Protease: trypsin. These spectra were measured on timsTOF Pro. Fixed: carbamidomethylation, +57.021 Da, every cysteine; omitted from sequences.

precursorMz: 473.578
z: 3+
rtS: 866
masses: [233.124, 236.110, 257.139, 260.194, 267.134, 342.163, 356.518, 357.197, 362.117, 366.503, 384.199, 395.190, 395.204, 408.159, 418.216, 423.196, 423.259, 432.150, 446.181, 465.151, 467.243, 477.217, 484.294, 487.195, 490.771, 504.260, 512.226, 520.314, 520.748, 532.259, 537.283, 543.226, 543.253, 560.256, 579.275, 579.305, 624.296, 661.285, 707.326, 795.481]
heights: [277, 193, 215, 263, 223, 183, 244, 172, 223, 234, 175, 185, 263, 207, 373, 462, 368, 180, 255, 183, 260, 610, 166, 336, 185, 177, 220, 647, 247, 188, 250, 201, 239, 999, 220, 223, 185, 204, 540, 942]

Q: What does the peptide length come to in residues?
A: Residues: 11.

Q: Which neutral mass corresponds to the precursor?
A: Neutral mass: 1417.712 Da; formula: (m/z − 1.00728) × 3.

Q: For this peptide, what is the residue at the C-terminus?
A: Lysine, K.

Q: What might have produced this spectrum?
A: M(+15.99)PNQHFKPYLK - 0.95

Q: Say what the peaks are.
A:
ion	m/z
y2	260.19
b4-CH4SO	423.20
y3	423.26
internal PNQH	477.22
b4	487.20
y4	520.31
b5-CH4SO	560.26
y9-NH3^2	579.31
b6-CH4SO	707.33
y6	795.48

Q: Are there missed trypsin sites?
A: No site was missed.

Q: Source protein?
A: Ectonucleotide pyrophosphatase/phosphodiesterase family member 2 isoform X1 (enpp2l, A0A6P6LXC1, Carassius auratus), residues 433 to 443 (not unique: other genes encoding it, 25).

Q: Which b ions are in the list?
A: b4.

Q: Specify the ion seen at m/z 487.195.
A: That's b4 at m/z 487.195, in other words the first 4 residues (MPNQ), charge 1+.